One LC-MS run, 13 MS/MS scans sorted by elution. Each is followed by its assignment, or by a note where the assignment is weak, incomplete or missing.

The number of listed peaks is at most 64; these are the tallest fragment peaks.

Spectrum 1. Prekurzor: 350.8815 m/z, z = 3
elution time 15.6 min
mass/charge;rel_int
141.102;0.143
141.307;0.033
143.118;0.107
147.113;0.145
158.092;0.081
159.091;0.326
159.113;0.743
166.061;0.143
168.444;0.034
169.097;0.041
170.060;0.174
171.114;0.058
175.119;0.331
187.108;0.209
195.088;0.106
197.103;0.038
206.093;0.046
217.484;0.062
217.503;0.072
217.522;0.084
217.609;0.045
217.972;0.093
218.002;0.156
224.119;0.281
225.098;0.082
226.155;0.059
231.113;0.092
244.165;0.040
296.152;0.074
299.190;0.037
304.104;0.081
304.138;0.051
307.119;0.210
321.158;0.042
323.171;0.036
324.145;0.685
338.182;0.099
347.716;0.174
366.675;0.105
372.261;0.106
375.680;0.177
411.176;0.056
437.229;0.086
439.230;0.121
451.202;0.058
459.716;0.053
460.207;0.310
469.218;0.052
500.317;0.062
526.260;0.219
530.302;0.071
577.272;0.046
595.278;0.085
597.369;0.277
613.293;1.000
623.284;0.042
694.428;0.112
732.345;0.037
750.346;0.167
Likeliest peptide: SVVAPPGAPKK
Probability: 99%
Modified residues: none
Precursor error: -0.6 ppm
Bonds covered: 6 of 10
Order not fixed by the main ion series: S1-V2, V3-A4, G7-A8, P9-K10
Marked peaks: y1 (147.113) | a2 (159.113) | b2-H2O (169.097) | b2 (187.108) | y6^2 (299.190) | internal-APPG (323.171) | y7^2 (347.716) | y3 (372.261) | y5 (500.317) | y6 (597.369) | y7 (694.428)
Apparently also in the isolation window: IWHSSTYR (3+, m/z 350.51): y1 (175.119) | y2 (338.182) | b3 (437.229) | y3 (439.230) | y4 (526.260) | y5 (613.293)

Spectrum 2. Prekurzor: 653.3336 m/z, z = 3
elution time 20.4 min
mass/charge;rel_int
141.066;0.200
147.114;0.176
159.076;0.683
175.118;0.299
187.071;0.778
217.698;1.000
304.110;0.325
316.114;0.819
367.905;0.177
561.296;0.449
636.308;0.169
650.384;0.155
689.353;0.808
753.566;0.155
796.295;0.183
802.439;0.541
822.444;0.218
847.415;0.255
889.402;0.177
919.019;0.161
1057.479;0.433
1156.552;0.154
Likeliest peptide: DAELQQKDEVLQEERK
Probability: 90%
Modified residues: none
Precursor error: +1.9 ppm
Bonds covered: 7 of 15
Order not fixed by the main ion series: D1-A2, L4-E9, E13-R15
Marked peaks: y1 (147.114) | a2 (159.076) | b2 (187.071) | b3 (316.114) | y4 (561.296) | y5 (689.353) | y6 (802.439) | b9 (1057.479) | b10 (1156.552)

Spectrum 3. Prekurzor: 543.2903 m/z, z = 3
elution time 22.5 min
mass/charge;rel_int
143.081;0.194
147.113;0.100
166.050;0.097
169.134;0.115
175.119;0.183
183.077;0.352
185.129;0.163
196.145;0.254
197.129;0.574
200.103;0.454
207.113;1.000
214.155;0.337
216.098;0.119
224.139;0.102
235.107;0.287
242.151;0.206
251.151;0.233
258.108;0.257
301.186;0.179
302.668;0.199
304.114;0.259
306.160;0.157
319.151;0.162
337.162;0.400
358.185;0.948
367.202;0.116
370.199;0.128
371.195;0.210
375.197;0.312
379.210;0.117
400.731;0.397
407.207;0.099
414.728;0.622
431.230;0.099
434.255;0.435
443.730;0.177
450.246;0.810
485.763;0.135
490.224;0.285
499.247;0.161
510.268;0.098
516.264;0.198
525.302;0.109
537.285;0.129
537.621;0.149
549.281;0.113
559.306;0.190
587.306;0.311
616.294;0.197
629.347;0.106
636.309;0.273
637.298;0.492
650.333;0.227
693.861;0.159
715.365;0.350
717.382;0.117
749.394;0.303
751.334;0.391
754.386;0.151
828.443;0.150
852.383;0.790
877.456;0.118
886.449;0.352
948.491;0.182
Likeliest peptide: QISTLHAQVTDMRK
Probability: 99%
Modified residues: none
Precursor error: -1.3 ppm
Bonds covered: 8 of 13
Order not fixed by the main ion series: Q1-I2, S3-H6, M12-R13
Marked peaks: y1 (147.113) | a2 (214.155) | b2-H2O (224.139) | b2 (242.151) | a3 (301.186) | b7-H2O^2 (367.202) | y6^2 (375.197) | b8-H2O^2 (431.230) | y3 (434.255) | b5-H2O (525.302) | parent-H2O^3 (537.285) | parent-NH3^3 (537.621) | y4 (549.281) | y5 (650.333) | y12^2 (693.861) | y6 (749.394) | y7 (877.456) | y8 (948.491)

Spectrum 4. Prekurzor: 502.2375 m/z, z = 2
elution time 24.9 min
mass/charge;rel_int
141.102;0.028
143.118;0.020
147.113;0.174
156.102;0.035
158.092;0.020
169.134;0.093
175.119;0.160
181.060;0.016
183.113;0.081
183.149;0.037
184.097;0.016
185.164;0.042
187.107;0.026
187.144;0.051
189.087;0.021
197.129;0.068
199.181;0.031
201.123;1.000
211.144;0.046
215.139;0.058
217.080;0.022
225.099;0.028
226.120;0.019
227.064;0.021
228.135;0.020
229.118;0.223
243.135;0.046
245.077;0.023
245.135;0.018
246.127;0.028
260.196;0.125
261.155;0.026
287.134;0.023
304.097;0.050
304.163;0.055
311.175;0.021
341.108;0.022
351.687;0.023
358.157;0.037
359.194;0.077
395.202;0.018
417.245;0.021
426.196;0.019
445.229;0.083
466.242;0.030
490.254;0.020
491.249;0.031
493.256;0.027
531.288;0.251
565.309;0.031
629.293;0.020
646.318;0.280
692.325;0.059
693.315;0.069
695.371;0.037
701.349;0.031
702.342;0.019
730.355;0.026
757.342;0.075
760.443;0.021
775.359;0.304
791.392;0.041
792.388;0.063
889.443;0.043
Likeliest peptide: DLEDGGLER
Probability: 99%
Modified residues: none
Precursor error: -1.4 ppm
Bonds covered: 6 of 8
Order not fixed by the main ion series: D1-L2
Marked peaks: y1-NH3 (158.092) | y1 (175.119) | a2 (201.123) | internal-LE-CO (215.139) | internal-ED-CO (217.080) | internal-GGL (228.135) | b2 (229.118) | internal-LE (243.135) | internal-ED (245.077) | y2-NH3 (287.134) | y2 (304.163) | b3 (358.157) | y3 (417.245) | y5 (531.288) | y6-NH3 (629.293) | y6 (646.318) | y7-H2O (757.342) | y7 (775.359)

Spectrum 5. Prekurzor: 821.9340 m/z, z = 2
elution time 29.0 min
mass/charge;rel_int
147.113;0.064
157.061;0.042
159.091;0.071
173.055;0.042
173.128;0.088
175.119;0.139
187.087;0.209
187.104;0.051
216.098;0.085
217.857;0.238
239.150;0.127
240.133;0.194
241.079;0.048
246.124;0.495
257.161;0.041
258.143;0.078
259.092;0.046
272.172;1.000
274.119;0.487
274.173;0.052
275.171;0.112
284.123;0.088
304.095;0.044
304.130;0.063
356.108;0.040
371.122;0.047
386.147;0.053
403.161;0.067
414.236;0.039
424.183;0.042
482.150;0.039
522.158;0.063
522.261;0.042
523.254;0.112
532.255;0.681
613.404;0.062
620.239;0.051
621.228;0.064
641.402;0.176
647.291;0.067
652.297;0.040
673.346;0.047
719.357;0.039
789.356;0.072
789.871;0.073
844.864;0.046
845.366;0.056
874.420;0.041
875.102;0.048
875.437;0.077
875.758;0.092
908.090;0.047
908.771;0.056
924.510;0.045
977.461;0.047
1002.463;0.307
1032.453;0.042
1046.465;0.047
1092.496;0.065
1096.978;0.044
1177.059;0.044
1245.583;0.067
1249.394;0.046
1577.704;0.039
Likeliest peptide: KVGLSGVPADAC[+57.0215]AAAQK
Probability: 90%
Modified residues: carbamidomethylation on C12
Precursor error: +1.6 ppm
Bonds covered: 5 of 16
Order not fixed by the main ion series: K1-L4, S5-V7, P8-D10, A11-A15
Marked peaks: y1 (147.113) | y2-H2O (257.161) | y2-NH3 (258.143) | y2 (275.171) | a7 (613.404) | b7 (641.402) | y7 (719.357) | b10 (924.510) | y10 (1002.463) | y13 (1245.583)

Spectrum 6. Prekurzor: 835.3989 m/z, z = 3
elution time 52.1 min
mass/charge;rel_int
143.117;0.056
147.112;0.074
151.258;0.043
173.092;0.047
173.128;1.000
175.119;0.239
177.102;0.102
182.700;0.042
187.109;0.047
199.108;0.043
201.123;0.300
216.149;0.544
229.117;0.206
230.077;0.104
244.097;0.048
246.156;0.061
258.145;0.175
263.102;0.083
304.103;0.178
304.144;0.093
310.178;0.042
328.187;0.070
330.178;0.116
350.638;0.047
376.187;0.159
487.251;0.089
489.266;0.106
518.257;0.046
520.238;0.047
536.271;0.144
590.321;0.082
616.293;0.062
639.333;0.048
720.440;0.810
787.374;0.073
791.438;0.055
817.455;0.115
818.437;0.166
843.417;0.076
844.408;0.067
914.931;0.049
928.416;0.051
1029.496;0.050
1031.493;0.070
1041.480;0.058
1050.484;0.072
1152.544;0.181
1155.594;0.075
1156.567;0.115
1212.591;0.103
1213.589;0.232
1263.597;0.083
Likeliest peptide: TVGFGTNNAEHIAYLEHNPYEK
Probability: 90%
Modified residues: none
Precursor error: -0.8 ppm
Bonds covered: 8 of 21
Order not fixed by the main ion series: T1-V2, G5-I12, A13-Y14, L15-E16, H17-N18, P19-E21
Marked peaks: y1 (147.112) | a2 (173.128) | b2 (201.123) | b3 (258.145) | y4-H2O (518.257) | y4 (536.271) | y6 (787.374) | y8 (1029.496) | y18-H2O^2 (1041.480) | y18^2 (1050.484) | y20^2 (1152.544) | y10 (1263.597)

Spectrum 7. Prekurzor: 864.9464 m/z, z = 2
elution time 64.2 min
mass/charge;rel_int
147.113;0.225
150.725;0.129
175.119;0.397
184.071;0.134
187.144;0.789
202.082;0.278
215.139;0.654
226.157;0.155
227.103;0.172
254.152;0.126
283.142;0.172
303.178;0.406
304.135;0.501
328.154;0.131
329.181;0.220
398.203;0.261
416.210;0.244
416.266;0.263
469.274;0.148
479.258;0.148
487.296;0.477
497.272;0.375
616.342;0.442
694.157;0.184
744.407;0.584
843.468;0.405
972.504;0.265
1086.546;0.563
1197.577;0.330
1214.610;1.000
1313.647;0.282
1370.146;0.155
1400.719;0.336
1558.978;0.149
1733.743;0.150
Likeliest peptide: TLNSVQNEVQEALQR
Probability: 99%
Modified residues: none
Precursor error: -1.1 ppm
Bonds covered: 13 of 14
Order not fixed by the main ion series: T1-L2
Marked peaks: y1 (175.119) | internal-NS-H2O (184.071) | a2 (187.144) | internal-NS (202.082) | b2 (215.139) | y2 (303.178) | b3 (329.181) | b4-H2O (398.203) | b4 (416.210) | y3 (416.266) | y4 (487.296) | b5-H2O (497.272) | y5 (616.342) | y6 (744.407) | y7 (843.468) | y8 (972.504) | y9 (1086.546) | y10-NH3 (1197.577) | y10 (1214.610) | b12 (1313.647) | y12 (1400.719)

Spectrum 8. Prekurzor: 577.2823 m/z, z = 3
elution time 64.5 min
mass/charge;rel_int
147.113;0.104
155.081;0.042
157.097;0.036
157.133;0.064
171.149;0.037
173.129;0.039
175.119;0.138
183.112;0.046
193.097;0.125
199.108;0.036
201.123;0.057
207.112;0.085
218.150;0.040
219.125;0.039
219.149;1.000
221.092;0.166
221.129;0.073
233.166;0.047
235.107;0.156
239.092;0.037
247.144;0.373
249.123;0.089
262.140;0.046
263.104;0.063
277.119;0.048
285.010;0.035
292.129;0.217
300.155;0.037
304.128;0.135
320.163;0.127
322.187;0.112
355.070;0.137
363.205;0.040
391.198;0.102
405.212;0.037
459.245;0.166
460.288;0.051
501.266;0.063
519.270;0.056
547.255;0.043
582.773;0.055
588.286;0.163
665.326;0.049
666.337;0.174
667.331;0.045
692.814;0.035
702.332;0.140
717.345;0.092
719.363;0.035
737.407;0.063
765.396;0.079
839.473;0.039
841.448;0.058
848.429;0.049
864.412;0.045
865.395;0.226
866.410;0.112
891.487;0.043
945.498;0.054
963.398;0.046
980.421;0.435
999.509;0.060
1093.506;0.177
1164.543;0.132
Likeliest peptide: FVVGYALDYNEHFR
Probability: 99%
Modified residues: none
Precursor error: -0.5 ppm
Bonds covered: 11 of 13
Order not fixed by the main ion series: F1-V2, G4-Y5
Marked peaks: internal-VG (157.097) | y1 (175.119) | internal-GY-CO (193.097) | internal-YA-CO (207.112) | a2 (219.149) | internal-GY (221.092) | internal-YA (235.107) | b2 (247.144) | internal-GYA (292.129) | internal-ALD (300.155) | y2 (322.187) | internal-VGYA (391.198) | internal-GYAL (405.212) | y3 (459.245) | y8^2 (547.255) | y9^2 (582.773) | y4 (588.286) | y11^2 (692.814) | y5 (702.332) | y6 (865.395) | y7-NH3 (963.398) | y7 (980.421) | y8 (1093.506) | y9 (1164.543)

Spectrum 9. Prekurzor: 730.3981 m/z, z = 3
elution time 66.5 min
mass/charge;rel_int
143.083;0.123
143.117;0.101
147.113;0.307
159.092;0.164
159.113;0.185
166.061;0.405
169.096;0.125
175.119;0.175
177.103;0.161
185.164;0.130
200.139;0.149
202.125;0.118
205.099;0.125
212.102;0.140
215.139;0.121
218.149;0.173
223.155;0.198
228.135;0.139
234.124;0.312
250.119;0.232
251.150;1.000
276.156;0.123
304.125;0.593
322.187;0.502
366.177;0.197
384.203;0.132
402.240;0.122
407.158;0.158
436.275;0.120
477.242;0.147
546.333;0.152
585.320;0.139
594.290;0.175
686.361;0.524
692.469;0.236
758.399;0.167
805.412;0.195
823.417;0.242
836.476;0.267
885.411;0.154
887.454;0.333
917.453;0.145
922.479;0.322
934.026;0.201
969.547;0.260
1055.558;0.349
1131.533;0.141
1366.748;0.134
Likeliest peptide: RYILPDEPAIVVHPNWAAK
Probability: 90%
Modified residues: none
Precursor error: -3.1 ppm
Bonds covered: 8 of 18
Order not fixed by the main ion series: R1-L4, P5-E7, P8-A9, I10-V11, P14-A17
Marked peaks: y1 (147.113) | imm. W (159.092) | y2-H2O (200.139) | y2 (218.149) | b4 (546.333) | y6 (686.361) | y7 (823.417) | b7 (887.454) | y8 (922.479) | b9 (1055.558) | b12 (1366.748)

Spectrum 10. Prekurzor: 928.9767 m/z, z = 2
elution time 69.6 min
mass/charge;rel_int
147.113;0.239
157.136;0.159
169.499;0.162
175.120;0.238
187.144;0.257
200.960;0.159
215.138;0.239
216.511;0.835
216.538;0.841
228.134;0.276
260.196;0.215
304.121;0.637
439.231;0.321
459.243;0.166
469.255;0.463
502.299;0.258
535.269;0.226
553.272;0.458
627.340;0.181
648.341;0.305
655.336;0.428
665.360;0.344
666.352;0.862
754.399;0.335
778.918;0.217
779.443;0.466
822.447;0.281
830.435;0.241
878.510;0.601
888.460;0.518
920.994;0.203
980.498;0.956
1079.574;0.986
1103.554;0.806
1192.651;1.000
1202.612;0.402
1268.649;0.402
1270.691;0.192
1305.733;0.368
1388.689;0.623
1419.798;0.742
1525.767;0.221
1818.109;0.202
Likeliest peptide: AFIHWVSQPLTC[+57.0215]EIR
Probability: 90%
Modified residues: carbamidomethylation on C12
Precursor error: -0.8 ppm
Bonds covered: 6 of 14
Order not fixed by the main ion series: A1-I3, S7-Q8, P9-I14
Marked peaks: y1 (175.120) | b4 (469.255) | a5 (627.340) | b5 (655.336) | b6 (754.399) | y7 (888.460) | y9 (1103.554) | y10 (1202.612) | y11 (1388.689) | y12 (1525.767)
Apparently also in the isolation window: TLSHNLLVSEVYNQLK (2+, m/z 929.51): y1 (147.113) | b2 (215.138) | y2 (260.196) | b4 (439.231) | y4 (502.299) | b5 (553.272) | y5 (665.360) | b6 (666.352) | b7 (779.443) | b8 (878.510) | y8 (980.498) | y9 (1079.574) | y10 (1192.651) | y11 (1305.733)

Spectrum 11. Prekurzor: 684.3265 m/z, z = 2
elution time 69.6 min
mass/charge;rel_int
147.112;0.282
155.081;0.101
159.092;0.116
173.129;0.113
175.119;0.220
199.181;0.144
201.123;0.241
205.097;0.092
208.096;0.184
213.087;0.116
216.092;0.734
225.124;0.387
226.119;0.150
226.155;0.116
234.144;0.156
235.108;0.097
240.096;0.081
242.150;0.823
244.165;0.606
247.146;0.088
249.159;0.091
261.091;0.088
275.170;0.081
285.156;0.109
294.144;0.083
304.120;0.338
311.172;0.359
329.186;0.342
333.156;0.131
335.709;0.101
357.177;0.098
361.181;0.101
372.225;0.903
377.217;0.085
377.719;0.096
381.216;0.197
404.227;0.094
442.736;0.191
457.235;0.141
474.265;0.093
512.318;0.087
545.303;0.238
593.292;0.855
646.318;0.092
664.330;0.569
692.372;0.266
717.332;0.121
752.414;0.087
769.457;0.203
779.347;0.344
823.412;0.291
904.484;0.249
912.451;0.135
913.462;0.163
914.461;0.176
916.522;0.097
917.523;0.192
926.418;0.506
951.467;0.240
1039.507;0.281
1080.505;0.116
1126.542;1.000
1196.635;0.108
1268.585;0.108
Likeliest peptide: VGMEQMFALGER
Probability: 90%
Modified residues: none
Precursor error: +0.8 ppm
Bonds covered: 9 of 11
Order not fixed by the main ion series: G2-M3, G10-E11
Marked peaks: y1 (175.119) | y3 (361.181) | y4-NH3 (457.235) | y4 (474.265) | y5 (545.303) | y6 (692.372) | y7 (823.412) | y8 (951.467) | y9 (1080.505) | y11 (1268.585)
Apparently also in the isolation window: LQSLFDAPDFSK (2+, m/z 684.35): y1 (147.112) | y2 (234.144) | b2 (242.150) | y3 (381.216) | y5 (593.292) | y6 (664.330) | y8 (926.418) | y9 (1039.507) | y10 (1126.542)

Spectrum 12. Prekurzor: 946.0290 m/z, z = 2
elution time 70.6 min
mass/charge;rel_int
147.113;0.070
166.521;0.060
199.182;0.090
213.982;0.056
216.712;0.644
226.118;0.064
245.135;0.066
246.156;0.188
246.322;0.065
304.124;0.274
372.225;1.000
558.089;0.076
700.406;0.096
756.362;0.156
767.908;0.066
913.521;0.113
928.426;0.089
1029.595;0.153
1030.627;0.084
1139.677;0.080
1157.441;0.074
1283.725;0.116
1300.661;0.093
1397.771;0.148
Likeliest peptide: GLVSHNGSLINVGNLLQR
Probability: 90%
Modified residues: none
Precursor error: -0.1 ppm
Bonds covered: 6 of 17
Order not fixed by the main ion series: G1-S4, G7-S8, N11-V12, G13-R18
Marked peaks: y6 (700.406) | y14^2 (767.908) | y8 (913.521) | y10 (1139.677) | y12 (1283.725) | y13 (1397.771)

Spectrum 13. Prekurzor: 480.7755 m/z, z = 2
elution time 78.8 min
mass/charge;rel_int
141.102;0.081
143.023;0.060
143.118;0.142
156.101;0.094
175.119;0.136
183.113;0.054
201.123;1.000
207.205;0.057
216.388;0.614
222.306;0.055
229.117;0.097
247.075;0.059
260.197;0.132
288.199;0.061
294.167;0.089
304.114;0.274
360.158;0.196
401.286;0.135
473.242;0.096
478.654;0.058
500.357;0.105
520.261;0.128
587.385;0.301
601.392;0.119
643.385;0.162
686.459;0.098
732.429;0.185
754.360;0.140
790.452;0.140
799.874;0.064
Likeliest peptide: DIMDIIIK
Probability: 80%
Marked peaks: a2 (201.123) | b2 (229.117) | y2 (260.197) | b3 (360.158) | internal-IMDI (473.242) | y5 (601.392) | y6 (732.429)
Apparently also in the isolation window: RHPEYAVSVLLR (3+, m/z 480.61): y1 (175.119) | y2 (288.199) | b2 (294.167) | y3 (401.286) | y4 (500.357) | b4 (520.261) | y5 (587.385) | b6 (754.360)

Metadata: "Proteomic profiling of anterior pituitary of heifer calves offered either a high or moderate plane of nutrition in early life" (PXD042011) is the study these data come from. Species sampled: Bos taurus. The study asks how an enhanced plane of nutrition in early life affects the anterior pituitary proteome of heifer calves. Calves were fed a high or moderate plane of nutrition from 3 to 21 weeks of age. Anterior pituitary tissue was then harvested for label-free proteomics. Frozen pituitary tissue was bead-homogenised and the protein extracted, then digested with the PreOmics iST kit. Label-free LC-MS/MS used an M-Class UPLC coupled to a Q Exactive HF-X in random order. Proteins were quantified with MaxQuant. Recorded for this sample: material: anterior pituitary; treatment: high plane of nutrition; time: 21 weeks of age. Proteins were digested with trypsin. The fragmentation method was HCD.